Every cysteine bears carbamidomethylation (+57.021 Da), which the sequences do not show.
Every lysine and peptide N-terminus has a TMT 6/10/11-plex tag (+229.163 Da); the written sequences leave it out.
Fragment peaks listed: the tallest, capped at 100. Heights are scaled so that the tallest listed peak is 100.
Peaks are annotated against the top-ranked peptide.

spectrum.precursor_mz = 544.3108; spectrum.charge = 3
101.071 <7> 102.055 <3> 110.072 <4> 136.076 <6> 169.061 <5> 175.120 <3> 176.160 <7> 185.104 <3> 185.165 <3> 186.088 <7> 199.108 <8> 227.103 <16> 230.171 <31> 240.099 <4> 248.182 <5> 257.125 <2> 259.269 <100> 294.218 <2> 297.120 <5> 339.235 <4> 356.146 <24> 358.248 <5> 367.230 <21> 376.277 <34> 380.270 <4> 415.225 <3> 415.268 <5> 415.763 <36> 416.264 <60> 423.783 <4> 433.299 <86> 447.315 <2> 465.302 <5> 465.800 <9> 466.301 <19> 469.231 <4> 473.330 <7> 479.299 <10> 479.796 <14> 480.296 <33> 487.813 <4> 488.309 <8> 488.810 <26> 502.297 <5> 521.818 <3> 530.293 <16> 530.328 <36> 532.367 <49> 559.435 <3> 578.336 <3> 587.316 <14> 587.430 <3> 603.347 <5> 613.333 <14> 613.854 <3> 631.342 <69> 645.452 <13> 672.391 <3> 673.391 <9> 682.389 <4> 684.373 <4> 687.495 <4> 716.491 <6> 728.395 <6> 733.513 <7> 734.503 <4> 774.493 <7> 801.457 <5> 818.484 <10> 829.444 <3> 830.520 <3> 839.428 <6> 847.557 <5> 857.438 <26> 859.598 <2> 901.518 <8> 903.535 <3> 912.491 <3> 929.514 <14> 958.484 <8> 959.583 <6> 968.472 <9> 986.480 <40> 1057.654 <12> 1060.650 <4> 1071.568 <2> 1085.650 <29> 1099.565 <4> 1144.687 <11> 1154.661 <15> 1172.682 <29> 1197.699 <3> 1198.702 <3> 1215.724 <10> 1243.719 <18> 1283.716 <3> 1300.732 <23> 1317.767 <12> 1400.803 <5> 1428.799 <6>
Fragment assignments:
- E immonium, 102.055
- H immonium, 110.072
- Y immonium, 136.076
- tag ion, 230.171
- a1, 339.235
- internal-PEE, 356.146
- b1, 367.230
- y1, 376.277
- y2, 433.299
- internal-PEEL, 469.231
- a2, 502.297
- b2, 530.293
- y3, 532.367
- a3, 603.347
- b3-H2O, 613.333
- b3, 631.342
- y4, 645.452
- b4, 728.395
- y5, 774.493
- a5, 829.444
- b5-H2O, 839.428
- b5, 857.438
- y6, 903.535
- a6, 958.484
- b6-H2O, 968.472
- b6, 986.480
- a7, 1071.568
- b7, 1099.565
First choice: HYTPEELVGK
Probability: 99%
Modifications: only the fixed ones; Formula: C69[13C]8H121N15[15N]2O21; Precursor mass error: -1.6 ppm; Share of listed intensity explained: 39%; Cleavages seen: 9 of 9; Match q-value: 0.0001; Observed mass: 1629.911 Da

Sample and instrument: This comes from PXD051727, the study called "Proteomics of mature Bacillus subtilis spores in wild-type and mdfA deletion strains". This sample is of Bacillus subtilis PY79 origin. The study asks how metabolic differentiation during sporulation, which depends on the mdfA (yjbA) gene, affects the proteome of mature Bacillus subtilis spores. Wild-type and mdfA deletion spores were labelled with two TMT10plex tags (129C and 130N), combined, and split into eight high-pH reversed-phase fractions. Recorded for this sample: strain: PY79; material: mature spores; extract: high pH reversed-phase peptide fraction; fraction: 3. Peptides were generated by digestion with trypsin. The instrument was Orbitrap Fusion.